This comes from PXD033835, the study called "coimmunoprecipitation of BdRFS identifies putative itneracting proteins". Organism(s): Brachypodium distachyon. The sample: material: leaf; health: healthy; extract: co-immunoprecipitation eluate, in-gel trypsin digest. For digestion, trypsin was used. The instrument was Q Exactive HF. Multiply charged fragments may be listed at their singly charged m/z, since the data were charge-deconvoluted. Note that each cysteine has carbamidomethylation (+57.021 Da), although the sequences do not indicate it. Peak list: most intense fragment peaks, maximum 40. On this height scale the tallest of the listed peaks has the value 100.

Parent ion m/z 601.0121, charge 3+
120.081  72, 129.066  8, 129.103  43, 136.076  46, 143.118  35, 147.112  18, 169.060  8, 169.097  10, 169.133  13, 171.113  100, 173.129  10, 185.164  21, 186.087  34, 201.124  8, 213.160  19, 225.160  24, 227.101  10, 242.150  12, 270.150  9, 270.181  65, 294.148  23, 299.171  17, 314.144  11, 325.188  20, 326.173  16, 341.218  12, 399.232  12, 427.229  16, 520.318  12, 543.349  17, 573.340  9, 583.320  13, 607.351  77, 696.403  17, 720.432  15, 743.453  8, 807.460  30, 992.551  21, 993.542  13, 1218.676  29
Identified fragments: 129.07 [internal-GA]; 129.10 [y1-H2O]; 143.12 [a2]; 147.11 [y1]; 171.11 [b2]; 173.13 [internal-SL-CO]; 185.16 [internal-VL-CO]; 186.09 [internal-GQ]; 201.12 [internal-SL]; 213.16 [internal-VL]; 242.15 [internal-LGA]; 270.18 [b3]; 294.15 [y2]; 299.17 [internal-IGQ]; 341.22 [internal-AVLG]; 520.32 [y4]; 543.35 [y5-CH4SO]; 607.35 [y5]; 696.40 [b9]; 720.43 [y6]; 807.46 [y7]; 992.55 [y9]
Candidates:
- VAVLGAAGGIGQSLSLLM(+15.99)K, probability 99%
Elemental formula: C79H141N21O24S
Monoisotopic mass: 1800.0179 Da
Protein match: Malate dehydrogenase (LOC100841882, A0A0Q3GPP4)
Residues: 50-68
Organism: Brachypodium distachyon
Neutral mass: 1800.014 Da